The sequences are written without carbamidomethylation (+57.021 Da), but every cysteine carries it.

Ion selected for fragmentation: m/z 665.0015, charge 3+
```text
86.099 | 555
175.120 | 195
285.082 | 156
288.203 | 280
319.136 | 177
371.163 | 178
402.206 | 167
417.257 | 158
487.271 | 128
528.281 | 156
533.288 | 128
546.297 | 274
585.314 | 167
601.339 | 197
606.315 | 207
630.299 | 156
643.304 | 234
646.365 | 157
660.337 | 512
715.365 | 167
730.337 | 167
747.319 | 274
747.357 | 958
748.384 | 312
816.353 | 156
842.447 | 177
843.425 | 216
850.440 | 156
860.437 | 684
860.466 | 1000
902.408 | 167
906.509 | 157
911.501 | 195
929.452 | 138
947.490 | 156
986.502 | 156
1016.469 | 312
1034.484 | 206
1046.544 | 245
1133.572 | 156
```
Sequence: LTGFNIWDSVLSNEEIR
Assignment confidence: near certain
Modified residues: none
Chemical formula: C89H137N23O29
Calculated mass: 1991.9953 Da
Error: -6.3 ppm
Explained intensity: 54%
Bonds covered: 9 of 16
Species: Homo sapiens
Fragment matches:
mz,ion
175.120,y1
288.203,y2
546.297,y4
660.337,y5
747.357,y6
860.437,y7
1046.544,y9
646.365,b6
1034.484,b9
1133.572,b10
528.281,y4-H2O
643.304,y5-NH3
730.337,y6-NH3
842.447,y7-H2O
843.425,y7-NH3
929.452,b8-H2O
1016.469,b9-H2O
86.099,immonium L/I

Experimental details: The sample under study is from Homo sapiens. Digestion was done with trypsin. Mass spectrometer used: TripleTOF 5600.